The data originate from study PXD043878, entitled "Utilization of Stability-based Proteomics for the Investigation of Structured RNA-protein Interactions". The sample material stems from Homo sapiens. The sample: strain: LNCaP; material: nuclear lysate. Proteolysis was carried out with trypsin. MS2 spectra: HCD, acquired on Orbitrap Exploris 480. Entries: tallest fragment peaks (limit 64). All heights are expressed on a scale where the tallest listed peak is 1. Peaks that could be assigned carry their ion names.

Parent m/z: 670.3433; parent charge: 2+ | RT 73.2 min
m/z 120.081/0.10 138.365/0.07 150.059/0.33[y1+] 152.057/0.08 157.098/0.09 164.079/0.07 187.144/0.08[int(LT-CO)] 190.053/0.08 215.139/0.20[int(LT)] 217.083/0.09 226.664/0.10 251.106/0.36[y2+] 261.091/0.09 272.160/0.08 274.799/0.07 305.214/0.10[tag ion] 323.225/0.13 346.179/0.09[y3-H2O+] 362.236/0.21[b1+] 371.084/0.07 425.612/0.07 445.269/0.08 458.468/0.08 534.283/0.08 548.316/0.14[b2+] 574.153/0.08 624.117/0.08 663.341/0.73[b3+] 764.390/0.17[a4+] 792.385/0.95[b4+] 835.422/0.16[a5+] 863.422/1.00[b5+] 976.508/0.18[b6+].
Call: (tmtpro)-GWDEALLTM (confidence 99%)
Modifications: a TMTpro tag on the N-terminus
Molecular formula: C54[13C]7H95N11[15N]2O18S
Theoretical neutral mass: 1338.6814 Da
Precursor error: -7.0 ppm
Intensity explained: 75%
Protein match: Peptidyl-prolyl cis-trans isomerase FKBP3 (FKBP3, Q00688)
Position in protein: 174-182
Organism: Homo sapiens
Observed mass: 1338.672 Da